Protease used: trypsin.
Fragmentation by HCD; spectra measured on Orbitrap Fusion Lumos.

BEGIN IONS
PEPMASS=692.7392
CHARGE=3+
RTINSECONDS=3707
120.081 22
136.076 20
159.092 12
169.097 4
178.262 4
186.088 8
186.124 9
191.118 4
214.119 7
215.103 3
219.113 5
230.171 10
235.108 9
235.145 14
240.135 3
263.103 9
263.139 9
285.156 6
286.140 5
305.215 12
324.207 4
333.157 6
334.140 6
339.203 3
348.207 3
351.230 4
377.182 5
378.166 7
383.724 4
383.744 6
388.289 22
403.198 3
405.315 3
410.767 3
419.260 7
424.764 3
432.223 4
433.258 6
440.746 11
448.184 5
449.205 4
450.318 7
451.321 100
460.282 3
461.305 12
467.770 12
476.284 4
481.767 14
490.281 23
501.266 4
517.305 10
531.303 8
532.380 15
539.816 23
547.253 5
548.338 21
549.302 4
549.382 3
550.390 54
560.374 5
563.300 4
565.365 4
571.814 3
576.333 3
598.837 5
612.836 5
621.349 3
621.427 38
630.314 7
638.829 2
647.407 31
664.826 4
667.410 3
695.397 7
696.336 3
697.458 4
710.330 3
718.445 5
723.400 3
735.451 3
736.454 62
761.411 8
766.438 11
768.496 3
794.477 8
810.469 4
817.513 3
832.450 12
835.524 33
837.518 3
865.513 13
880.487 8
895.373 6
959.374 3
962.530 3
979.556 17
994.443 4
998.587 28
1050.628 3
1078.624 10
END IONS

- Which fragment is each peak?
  {"y1+": 451.32, "y2+": 550.39, "y3+": 621.43, "y4+": 736.45, "y5+": 835.52, "y6+": 998.59, "b2+": 532.38, "b3+": 647.41, "b3++": 324.21, "b4+": 794.48, "b5+": 865.51, "b5++": 433.26, "b6+": 979.56, "b6++": 490.28, "b7+": 1078.62, "b7++": 539.82, "b8++": 621.35, "y4-H2O+": 718.45, "y5-H2O+": 817.51, "b6-NH3+": 962.53, "b6-NH3++": 481.77, "b7-NH3++": 531.30, "b8-NH3++": 612.84, "a5+": 837.52, "a7+": 1050.63, "int. AN": 186.09, "int. NV-CO": 186.12, "int. FA-CO": 191.12, "int. NV": 214.12, "int. VD": 215.10, "int. FA": 219.11, "int. DF-CO": 235.11, "int. VY-CO": 235.15, "int. DF": 263.10, "int. VY": 263.14, "int. ANV": 285.16, "int. VDA": 286.14, "int. FAN": 333.16, "int. DFA": 334.14, "int. NVY": 377.18, "int. YVD": 378.17, "int. FANV": 432.22, "int. DFAN": 448.18, "int. YVDA": 449.21, "int. K[TMTpro]D": 548.34, "immonium F": 120.08, "immonium Y": 136.08, "tag ion": 305.22}

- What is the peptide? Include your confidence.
  VK[TMTpro]DFANVYVDAVK[TMTpro]
Chance of being right: 99%

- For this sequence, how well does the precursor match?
  The error is +2.2 ppm, given a calculated m/z of 692.7377.

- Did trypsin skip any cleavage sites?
  Yes, 1; the enzyme did not cut after K2.